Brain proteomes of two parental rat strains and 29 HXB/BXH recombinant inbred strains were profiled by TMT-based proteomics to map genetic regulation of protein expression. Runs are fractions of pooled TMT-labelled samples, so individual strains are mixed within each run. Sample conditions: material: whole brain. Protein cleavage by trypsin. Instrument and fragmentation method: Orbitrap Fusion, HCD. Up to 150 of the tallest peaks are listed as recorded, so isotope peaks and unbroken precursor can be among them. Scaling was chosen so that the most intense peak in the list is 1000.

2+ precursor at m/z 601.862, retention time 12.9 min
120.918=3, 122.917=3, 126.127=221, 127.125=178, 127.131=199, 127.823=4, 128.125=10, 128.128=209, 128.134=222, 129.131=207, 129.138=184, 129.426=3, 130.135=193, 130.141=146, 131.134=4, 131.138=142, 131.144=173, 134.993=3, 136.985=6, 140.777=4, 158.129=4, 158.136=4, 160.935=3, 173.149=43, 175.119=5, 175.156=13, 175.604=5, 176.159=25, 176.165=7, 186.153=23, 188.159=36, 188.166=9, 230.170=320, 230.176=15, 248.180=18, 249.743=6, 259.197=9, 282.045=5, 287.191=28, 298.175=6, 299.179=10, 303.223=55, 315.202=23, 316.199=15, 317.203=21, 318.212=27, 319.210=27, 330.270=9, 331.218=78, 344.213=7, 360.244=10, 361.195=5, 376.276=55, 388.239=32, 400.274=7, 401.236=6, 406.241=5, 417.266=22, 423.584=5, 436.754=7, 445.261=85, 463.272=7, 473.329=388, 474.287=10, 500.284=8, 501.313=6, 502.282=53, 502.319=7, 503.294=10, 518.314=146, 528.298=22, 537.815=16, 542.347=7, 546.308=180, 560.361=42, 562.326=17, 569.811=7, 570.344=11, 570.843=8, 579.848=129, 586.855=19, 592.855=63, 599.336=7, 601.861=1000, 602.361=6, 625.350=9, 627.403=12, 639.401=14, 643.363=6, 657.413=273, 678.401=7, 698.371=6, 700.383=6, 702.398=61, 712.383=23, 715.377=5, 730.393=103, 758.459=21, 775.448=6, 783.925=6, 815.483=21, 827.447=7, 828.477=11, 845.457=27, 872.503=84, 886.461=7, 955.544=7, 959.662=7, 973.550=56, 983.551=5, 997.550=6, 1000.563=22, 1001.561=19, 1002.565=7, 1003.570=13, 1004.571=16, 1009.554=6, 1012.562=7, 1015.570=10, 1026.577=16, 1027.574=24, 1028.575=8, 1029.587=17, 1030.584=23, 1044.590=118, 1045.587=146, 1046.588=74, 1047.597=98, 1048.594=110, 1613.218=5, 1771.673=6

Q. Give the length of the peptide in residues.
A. Peptide length = 8 residues.

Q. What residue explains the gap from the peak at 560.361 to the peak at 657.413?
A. The gap comes to 97.052. The residue that fits is proline (P), residue mass 97.053.

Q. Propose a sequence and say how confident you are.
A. (tmt)-TGGTPSPK(tmt)
Reliability: confident

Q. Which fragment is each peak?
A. 376.276 y1, 473.329 y2, 560.361 y3, 657.413 y4, 758.459 y5, 815.483 y6, 872.503 y7, 436.754 y7++, 331.218 b1, 388.239 b2, 445.261 b3, 546.308 b4, 643.363 b5, 730.393 b6, 827.447 b7, 542.347 y3-H2O, 639.401 y4-H2O, 528.298 b4-H2O, 625.350 b5-H2O, 712.383 b6-H2O, 303.223 a1, 360.244 a2, 417.266 a3, 518.314 a4, 702.398 a6, 592.855 precursor-H2O++, 601.861 precursor++, 230.170 intact tag, 126.127 tag reporter, 127.125 tag reporter, 127.131 tag reporter, 128.125 tag reporter, 128.128 tag reporter, 128.134 tag reporter, 129.131 tag reporter, 129.138 tag reporter, 130.135 tag reporter, 130.141 tag reporter, 131.134 tag reporter, 131.138 tag reporter, 131.144 tag reporter, 602.361 precursor++ isotope

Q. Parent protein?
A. Protein bassoon (Bsn, O88778), residues 429 to 436.

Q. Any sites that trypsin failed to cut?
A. No missed cleavages.

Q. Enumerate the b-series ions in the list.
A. b1, b2, b3, b4, b5, b6 and b7.